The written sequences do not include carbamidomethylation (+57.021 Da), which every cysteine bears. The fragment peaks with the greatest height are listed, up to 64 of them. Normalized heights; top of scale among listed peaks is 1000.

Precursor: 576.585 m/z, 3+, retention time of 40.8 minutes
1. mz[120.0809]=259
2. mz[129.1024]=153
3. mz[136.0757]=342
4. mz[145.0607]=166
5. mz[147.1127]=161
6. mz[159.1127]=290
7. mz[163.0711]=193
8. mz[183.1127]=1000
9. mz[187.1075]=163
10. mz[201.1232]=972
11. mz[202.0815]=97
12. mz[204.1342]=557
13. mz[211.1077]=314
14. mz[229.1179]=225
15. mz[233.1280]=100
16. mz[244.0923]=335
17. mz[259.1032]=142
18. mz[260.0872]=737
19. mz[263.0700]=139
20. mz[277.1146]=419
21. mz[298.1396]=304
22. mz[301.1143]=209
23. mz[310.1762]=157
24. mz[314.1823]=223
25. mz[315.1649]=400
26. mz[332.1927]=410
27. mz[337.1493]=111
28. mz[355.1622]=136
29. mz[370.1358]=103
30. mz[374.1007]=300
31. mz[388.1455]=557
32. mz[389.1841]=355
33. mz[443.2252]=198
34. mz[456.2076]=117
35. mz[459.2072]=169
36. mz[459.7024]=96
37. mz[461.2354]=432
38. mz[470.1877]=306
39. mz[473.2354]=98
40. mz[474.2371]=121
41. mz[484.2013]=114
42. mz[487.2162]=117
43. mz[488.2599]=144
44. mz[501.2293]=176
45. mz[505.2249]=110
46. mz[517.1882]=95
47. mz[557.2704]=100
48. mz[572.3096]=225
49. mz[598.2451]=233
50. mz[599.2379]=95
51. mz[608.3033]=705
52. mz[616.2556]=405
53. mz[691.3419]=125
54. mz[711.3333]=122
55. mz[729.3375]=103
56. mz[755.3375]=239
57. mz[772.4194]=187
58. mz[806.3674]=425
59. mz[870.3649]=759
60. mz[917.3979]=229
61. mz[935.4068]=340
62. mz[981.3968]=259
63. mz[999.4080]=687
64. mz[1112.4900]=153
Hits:
1. EVSGDQIEDM(ox)FEQGK (confident)
Formula: C71H110N18O30S; Calculated mass: 1726.7356 Da; Backbone bonds with an ion: 10 of 14; Protein match: Syntaxin-11 (STX11, O75558); Residues: 171-185
Assigned peaks: 147.1127: y1 +K, 204.1342: y2 +G, 332.1927: y3 +Q, 461.2354: y4 +E, 608.3033: y5 +F, 755.3375: y6 +M(ox), 870.3649: y7 +D, 999.4080: y8 +E, 1112.4900: y9 +I, 229.1179: b2 +EV, 616.2556: b6, 729.3375: b7 +I, 129.1024: y1-H2O, 187.1075: y2-NH3, 314.1823: y3-H2O, 315.1649: y3-NH3, 443.2252: y4-H2O, 691.3419: y6-CH4SO, 806.3674: y7-CH4SO, 935.4068: y8-CH4SO, 981.3968: y8-H2O, 211.1077: b2-H2O, 298.1396: b3-H2O, 355.1622: b4-H2O, 470.1877: b5-H2O, 598.2451: b6-H2O, 711.3333: b7-H2O, 201.1232: a2, 145.0607: int(SG), 244.0923: int(DQ), 260.0872: int(SGD), 263.0700: int(DM(ox)), 301.1143: int(GDQ), 388.1455: int(SGDQ), 120.0809: imm. F

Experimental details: Sample organism: Homo sapiens. Protease: trypsin. Fragmentation was carried out by HCD.